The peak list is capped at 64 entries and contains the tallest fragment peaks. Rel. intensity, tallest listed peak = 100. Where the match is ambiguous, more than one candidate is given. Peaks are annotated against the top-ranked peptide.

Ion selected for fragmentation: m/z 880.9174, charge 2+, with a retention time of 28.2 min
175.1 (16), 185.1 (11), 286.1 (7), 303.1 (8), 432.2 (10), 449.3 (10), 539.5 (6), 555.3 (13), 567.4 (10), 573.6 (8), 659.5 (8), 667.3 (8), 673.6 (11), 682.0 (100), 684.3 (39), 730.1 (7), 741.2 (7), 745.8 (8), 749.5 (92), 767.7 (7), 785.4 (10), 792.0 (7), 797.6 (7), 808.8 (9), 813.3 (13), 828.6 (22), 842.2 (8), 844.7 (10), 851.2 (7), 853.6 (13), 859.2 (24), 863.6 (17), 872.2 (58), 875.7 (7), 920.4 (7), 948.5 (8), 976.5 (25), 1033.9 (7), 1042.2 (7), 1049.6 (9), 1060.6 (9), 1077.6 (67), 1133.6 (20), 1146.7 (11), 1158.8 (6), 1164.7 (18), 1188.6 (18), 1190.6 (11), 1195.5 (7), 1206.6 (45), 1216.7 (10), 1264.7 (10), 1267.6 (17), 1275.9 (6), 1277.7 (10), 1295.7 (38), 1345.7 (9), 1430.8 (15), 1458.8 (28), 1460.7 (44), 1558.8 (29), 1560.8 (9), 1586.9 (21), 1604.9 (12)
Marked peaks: no assignments
Possible sequences: none found

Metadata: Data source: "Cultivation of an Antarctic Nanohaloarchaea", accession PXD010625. The sample was digested using trypsin. Acquisition instrument: Orbitrap Fusion Lumos. Fragment masses are of low resolution, good to about 0.5 m/z.